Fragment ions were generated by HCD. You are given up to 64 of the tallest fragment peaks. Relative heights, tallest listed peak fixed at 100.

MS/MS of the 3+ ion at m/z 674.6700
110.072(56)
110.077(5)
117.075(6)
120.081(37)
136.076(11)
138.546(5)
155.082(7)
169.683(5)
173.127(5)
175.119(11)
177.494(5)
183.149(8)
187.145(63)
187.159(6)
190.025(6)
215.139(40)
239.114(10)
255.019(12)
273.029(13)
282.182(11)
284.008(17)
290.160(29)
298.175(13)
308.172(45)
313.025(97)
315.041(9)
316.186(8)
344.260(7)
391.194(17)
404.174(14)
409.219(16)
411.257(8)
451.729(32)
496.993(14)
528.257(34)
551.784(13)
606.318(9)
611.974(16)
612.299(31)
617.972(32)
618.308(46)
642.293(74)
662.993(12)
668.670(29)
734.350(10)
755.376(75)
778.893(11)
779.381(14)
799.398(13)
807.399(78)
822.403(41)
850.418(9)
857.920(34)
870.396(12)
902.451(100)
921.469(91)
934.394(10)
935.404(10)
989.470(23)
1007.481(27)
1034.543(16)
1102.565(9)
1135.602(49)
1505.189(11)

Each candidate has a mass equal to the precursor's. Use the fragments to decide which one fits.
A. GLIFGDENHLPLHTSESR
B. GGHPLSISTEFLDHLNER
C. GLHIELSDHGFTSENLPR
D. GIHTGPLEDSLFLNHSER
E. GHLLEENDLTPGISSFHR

Candidate D, GIHTGPLEDSLFLNHSER. Totals of matched b and y ions: 2 for A, 1 for B, 3 for C, 15 for D and 3 for E.

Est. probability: 0.99
Assignments:
ion	m/z
y1	175.12
y3	391.19
y4	528.26
y5	642.29
y6	755.38
y7	902.45
y7(2+)	451.73
y9	1102.57
y9(2+)	551.78
y13(2+)	778.89
y14(2+)	807.40
y15(2+)	857.92
y16(3+)	617.97
b3	308.17
b4	409.22
b10	1007.48
b3-18	290.16
b10-18	989.47
parent-18(3+)	668.67
int(GP)	155.08
int(HT)	239.11
immonium H	110.07
immonium F	120.08
y16(3+) isotope	618.31